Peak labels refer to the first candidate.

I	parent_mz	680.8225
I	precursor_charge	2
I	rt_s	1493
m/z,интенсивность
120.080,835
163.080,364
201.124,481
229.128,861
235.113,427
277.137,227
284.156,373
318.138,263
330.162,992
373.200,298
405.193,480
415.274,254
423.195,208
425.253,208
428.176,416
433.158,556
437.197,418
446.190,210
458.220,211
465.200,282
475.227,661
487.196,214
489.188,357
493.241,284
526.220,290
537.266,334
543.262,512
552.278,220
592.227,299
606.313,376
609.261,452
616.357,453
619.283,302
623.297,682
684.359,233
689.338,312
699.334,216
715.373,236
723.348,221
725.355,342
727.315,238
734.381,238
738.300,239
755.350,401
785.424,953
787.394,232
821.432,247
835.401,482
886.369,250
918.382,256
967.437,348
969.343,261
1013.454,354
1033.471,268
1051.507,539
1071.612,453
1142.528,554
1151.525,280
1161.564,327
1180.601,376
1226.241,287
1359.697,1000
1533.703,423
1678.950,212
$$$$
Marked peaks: y5 at 526.220 | y7 at 755.350 | y8 at 918.382 | b2 at 229.128 | b3 at 330.162 | b5 at 606.313 | b6 at 734.381 | b7 at 835.401 | b9 at 1051.507 | y6-H2O at 609.261 | y7-NH3 at 738.300 | y9-H2O at 1013.454 | b4-H2O at 425.253 | b9-H2O at 1033.471 | b10-H2O at 1180.601 | a2 at 201.124 | internal-QTTD at 446.190 | internal-TTDF at 465.200 | immonium F at 120.080
Top hit: IDTIYQTTDFSG [firm]
Modifications: none
Chemical formula: C60H89N13O23
Theoretical neutral mass: 1359.6194 Da
Mass error: +8.1 ppm
Backbone bonds with an ion: 7 of 11
Taxon: Homo sapiens
Neutral mass: 1359.630 Da
Order not fixed by the main ion series: I1-D2, T8-D9, F10-G12

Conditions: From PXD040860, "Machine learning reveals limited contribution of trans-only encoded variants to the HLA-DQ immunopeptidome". The sample derives from Homo sapiens. Which protease was used? None; the peptides were measured undigested. Analysis was carried out on TripleTOF 5600.